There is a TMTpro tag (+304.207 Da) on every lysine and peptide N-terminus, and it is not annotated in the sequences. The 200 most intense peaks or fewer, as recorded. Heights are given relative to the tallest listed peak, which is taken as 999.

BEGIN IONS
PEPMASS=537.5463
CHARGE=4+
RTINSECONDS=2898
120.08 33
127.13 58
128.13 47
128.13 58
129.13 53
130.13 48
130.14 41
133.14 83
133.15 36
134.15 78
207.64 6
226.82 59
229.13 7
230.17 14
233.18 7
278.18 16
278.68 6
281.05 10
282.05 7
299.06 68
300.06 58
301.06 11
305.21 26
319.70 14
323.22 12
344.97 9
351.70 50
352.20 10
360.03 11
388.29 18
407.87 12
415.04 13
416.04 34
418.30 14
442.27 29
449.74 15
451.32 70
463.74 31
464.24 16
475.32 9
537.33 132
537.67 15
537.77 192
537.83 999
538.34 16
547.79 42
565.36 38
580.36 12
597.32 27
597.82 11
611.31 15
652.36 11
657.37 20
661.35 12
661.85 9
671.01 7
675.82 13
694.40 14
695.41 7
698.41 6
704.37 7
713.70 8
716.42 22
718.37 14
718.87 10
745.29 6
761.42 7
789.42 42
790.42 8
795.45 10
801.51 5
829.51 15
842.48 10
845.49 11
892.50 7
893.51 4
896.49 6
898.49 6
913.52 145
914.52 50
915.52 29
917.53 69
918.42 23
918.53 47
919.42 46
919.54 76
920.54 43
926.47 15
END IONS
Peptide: EFAHHPAVQNFNK
Assignment confidence: very high, 99%
Elemental formula: C86[13C]14H149N23[15N]4O25 | Monoisotopic mass: 2146.1569 Da | Precursor error: -0.4 ppm | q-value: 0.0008 | From protein: Uncharacterized protein (Bd3531, Q6MHL0) | Protein positions: 373-385 | Taxon: Bdellovibrio bacteriovorus | Order not shown by the fragments: E1-A3, P6-A7
Matched peaks:
120.08  imm(F)
127.13  reporter ion
128.13  reporter ion
128.13  reporter ion
129.13  reporter ion
130.13  reporter ion
130.14  reporter ion
133.14  reporter ion
133.15  reporter ion
134.15  reporter ion
305.21  tag ion
451.32  y1+
463.74  b5++
464.24  b5++ 13C
547.79  b7++
565.36  y2+
597.32  b8++
597.82  b8++ 13C
652.36  b3+
661.35  b9++
661.85  b9++ 13C
718.37  b10++
718.87  b10++ 13C
761.42  a4+
789.42  b4+
790.42  b4+ 13C
926.47  b5+

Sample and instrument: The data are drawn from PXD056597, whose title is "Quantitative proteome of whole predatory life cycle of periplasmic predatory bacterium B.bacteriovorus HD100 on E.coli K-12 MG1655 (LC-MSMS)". Taxon: Bdellovibrio bacteriovorus HD100. Recorded for this sample: strain: HD100 and K-12 MG1655; material: cell pellet; genotype: wild type; medium: Ca/HEPES buffer. Peptides were generated by digestion with trypsin. Spectra were acquired on Orbitrap Fusion Lumos.